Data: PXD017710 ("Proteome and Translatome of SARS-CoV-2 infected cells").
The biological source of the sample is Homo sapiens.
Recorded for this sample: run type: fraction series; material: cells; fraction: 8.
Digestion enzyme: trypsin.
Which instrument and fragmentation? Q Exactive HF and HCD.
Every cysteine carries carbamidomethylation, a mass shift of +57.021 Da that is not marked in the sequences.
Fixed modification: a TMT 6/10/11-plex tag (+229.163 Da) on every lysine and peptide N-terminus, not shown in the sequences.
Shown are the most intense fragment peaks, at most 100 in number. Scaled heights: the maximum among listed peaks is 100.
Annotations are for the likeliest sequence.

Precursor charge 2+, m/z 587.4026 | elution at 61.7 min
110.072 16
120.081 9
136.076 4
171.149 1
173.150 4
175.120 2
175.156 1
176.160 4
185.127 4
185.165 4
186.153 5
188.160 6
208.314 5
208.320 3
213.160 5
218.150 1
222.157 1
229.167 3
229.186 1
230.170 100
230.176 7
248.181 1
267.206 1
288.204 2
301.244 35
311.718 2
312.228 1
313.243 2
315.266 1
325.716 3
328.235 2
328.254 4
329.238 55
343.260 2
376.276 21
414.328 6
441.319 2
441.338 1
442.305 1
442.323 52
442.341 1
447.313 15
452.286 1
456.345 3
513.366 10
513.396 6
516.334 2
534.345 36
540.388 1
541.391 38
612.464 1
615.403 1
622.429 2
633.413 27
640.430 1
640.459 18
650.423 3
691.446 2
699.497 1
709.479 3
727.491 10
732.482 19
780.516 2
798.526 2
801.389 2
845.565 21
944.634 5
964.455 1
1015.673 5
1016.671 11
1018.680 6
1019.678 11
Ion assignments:
185.165 → internal LV-CO
213.160 → internal LV
230.170 → whole tag
301.244 → a1
312.228 → internal LVV
329.238 → b1
376.276 → y1
414.328 → a2
442.323 → b2
447.313 → y2
513.396 → a3
516.334 → y3-H2O
534.345 → y3
541.391 → b3
612.464 → a4
615.403 → y4-H2O
633.413 → y4
640.459 → b4
699.497 → a5
709.479 → b5-H2O
727.491 → b5
732.482 → y5
780.516 → b6-H2O
798.526 → b6
845.565 → y6
Sequence: VLVVSAK (confident)
Modifications: only the fixed ones; Molecular formula: C49[13C]8H102N10[15N]2O13; Precursor error: +0.7 ppm; Matched intensity: 74%; Bond coverage: 6 of 6; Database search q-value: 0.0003; Organism: Homo sapiens; Order taken from the database: none